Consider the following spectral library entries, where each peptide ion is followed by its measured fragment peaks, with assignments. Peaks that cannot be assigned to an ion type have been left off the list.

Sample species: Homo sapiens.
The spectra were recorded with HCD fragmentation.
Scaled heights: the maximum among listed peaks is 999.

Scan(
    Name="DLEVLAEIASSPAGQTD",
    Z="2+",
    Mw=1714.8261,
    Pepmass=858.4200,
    mz_values=np.array([186.087, 201.123, 217.081, 229.118, 235.092, 243.133, 287.134, 342.202, 345.140, 354.176, 358.160, 363.150, 402.163, 420.170, 439.220, 455.224, 457.229, 570.247, 571.238, 588.261, 641.349, 675.295, 742.394, 744.310, 752.382, 762.326, 770.392, 815.351, 816.343, 833.361, 865.465, 883.477, 946.445, 954.513, 1023.524, 1041.542, 1057.481, 1075.495, 1110.568, 1128.505, 1129.513, 1146.520, 1241.590, 1259.616]),
    intensity_values=np.array([26, 79, 37, 116, 466, 19, 21, 37, 23, 104, 330, 24, 83, 31, 30, 29, 377, 73, 58, 999, 408, 448, 67, 126, 84, 353, 716, 119, 82, 617, 35, 478, 292, 448, 54, 93, 24, 135, 110, 33, 36, 91, 30, 65]),
    ion=["GQ internal", "a2", "y2-H2O", "b2", "y2", "LE internal", "GQT internal", "LEV internal", "y3-H2O", "PAGQ internal", "b3", "y3", "y4-H2O", "y4", "b4-H2O", "PAGQT internal", "b4", "y6-H2O", "y6-NH3", "y6", "b6", "y7", "a7", "y8-H2O", "b7-H2O", "y8", "b7", "y9-H2O", "y9-NH3", "y9", "b8-H2O", "b8", "y10", "b9", "b10-H2O", "b10", "y11-H2O", "y11", "b11-H2O", "y12-H2O", "y12-H2O M+1", "y12", "y13-H2O", "y13"]
)
Conf.: very strong